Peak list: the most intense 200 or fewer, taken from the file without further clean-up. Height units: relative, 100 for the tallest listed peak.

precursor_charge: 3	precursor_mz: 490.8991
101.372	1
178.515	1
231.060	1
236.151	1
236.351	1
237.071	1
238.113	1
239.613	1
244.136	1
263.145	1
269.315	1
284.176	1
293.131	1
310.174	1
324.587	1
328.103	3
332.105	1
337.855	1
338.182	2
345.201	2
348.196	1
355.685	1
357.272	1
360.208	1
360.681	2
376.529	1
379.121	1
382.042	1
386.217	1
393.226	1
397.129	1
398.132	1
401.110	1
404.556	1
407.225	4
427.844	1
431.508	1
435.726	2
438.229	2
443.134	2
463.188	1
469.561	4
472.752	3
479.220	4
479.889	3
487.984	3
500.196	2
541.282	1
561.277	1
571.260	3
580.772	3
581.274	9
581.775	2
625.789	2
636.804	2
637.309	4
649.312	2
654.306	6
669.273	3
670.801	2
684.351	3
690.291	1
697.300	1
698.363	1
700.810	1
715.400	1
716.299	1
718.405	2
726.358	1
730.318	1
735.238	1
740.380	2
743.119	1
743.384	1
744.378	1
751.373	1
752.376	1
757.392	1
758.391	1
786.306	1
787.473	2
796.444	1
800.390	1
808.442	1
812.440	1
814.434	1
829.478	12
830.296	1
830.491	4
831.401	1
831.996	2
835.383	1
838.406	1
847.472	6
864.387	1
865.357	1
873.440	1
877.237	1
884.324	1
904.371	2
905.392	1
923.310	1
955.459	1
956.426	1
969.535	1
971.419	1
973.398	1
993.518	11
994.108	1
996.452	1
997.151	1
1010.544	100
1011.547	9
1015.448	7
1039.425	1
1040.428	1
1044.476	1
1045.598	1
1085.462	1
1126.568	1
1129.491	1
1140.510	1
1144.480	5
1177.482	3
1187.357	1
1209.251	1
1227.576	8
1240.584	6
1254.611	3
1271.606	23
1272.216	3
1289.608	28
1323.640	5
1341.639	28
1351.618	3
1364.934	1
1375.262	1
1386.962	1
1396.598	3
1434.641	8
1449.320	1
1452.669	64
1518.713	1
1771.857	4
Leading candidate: ETDDPRRYQKY
Reliability: 99%
Modifications: none
Chemical formula: C63H95N19O22
Precursor error: -9.8 ppm
Matched intensity: 50%
Cleavages seen: 7 of 10
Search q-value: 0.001
Protein: 2'-5'-oligoadenylate synthase 1 (OAS1, P00973)
Location: 355-365
Taxon: Homo sapiens
Fragment annotation: y7 at 1010.544 | y10 at 1341.639 | b10 at 1289.608 | b10-H2O at 1271.606 | int(PRRYQK) at 829.478 | y7-NH3 at 993.518 | y7 isotope at 1011.547 | b8-H2O at 1015.448 | y9 at 1240.584 | y10-H2O at 1323.640 | b9-NH3 at 1144.480 | int(PRRYQK) isotope at 830.491 | b4-H2O at 443.134 | y3 at 438.229 | b10-NH3 2+ at 636.804 | y2 at 310.174 | y5 at 757.392 | int(TDD) at 332.105 | int(DD) at 231.060 | y5 isotope at 758.391

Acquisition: The material is from Homo sapiens. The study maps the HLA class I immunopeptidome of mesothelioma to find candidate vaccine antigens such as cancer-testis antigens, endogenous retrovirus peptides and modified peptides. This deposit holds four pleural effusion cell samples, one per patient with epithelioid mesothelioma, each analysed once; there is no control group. Conditions of this sample: material: pleural effusion cells; clinical group: epithelioid malignant pleural mesothelioma; extract: HLA class I peptides (W6/32 immunoprecipitation). Which protease was used? None; the peptides were measured undigested. Instrument: Bruker Daltonics timsTOF series.